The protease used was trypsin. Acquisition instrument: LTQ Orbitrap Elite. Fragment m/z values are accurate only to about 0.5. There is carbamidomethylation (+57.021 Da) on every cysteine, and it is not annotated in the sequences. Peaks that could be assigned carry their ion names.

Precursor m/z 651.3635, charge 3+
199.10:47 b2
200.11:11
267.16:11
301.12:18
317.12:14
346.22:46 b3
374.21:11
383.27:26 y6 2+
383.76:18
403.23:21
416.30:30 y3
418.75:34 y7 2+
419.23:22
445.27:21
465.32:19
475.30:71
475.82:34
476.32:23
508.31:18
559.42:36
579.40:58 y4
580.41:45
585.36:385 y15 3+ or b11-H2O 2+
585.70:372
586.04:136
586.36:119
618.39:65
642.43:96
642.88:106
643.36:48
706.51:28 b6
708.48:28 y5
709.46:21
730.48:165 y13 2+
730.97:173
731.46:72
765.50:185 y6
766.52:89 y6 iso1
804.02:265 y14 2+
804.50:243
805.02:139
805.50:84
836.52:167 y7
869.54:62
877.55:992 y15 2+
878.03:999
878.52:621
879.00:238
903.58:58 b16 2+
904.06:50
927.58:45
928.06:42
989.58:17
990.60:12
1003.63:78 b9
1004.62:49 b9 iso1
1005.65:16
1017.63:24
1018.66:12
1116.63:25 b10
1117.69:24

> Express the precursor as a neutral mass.
Evaluating 3 × (m/z − 1.00728) gives 1951.069 Da.

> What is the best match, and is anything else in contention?
VVFFGRPAEIAGEYLRK (near certain)

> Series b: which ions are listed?
b2, b3, b6, b9, b10 and b16.

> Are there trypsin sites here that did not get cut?
1, namely after R16.

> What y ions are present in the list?
y3, y4, y5, y6, y7, y13, y14 and y15.